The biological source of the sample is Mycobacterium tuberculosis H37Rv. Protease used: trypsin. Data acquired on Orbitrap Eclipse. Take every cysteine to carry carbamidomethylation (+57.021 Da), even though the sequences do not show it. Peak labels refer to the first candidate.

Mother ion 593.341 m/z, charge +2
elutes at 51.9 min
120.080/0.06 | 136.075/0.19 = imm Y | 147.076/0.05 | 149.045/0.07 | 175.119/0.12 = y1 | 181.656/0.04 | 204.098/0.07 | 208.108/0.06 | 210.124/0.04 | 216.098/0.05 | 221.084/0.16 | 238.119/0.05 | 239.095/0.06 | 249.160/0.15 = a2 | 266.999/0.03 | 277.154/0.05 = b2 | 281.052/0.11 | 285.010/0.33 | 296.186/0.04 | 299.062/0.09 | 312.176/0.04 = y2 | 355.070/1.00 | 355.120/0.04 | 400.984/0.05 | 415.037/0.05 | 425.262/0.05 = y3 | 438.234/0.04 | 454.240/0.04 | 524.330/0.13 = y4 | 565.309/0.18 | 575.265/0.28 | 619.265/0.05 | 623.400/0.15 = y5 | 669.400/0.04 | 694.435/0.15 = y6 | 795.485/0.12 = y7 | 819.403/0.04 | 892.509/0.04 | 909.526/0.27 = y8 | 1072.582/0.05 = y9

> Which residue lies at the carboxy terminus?
Arginine [R].

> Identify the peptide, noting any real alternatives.
IYNTAVVIHR (99%)

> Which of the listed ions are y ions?
y1, y2, y3, y4, y5, y6, y7, y8 and y9.

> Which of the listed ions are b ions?
b2.

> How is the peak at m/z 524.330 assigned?
That peak, m/z 524.330, is y4: the last 4 residues (VIHR), charge 1+.